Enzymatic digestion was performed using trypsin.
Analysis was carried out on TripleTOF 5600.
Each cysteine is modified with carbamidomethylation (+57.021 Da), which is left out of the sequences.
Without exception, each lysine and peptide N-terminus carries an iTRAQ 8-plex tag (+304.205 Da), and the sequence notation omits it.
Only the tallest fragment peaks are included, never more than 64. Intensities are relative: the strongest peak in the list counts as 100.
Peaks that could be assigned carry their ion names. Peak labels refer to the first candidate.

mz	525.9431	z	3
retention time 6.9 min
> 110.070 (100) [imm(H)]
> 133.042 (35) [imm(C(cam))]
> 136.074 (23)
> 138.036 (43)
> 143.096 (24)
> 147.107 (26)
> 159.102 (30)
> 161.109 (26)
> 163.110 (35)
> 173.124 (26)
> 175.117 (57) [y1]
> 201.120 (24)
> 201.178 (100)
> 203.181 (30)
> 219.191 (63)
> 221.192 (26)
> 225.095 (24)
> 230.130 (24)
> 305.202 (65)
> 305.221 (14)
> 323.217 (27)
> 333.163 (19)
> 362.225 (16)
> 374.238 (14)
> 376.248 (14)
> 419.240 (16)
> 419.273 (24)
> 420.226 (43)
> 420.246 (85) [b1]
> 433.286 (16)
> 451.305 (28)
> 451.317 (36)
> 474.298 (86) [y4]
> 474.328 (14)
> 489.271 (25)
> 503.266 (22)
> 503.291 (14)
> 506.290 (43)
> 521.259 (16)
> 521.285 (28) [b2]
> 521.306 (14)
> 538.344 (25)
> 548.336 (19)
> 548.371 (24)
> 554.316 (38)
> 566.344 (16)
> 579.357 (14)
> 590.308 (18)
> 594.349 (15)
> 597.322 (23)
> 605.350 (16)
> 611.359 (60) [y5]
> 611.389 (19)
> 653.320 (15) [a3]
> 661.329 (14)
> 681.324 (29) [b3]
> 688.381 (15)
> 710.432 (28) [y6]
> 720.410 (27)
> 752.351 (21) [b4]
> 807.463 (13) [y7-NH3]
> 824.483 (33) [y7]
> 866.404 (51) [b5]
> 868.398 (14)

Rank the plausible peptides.
N(deam)TCANVHSIVR
Confidence: high, 99%

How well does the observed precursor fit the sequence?
-4.3 ppm, based on a calculated m/z of 525.9453.

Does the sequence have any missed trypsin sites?
The peptide contains none.

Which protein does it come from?
Peroxidase (Ahy_A04g020861, A0A445DIQ5), residues 37 to 47 (other genes whose proteins hold it: 1).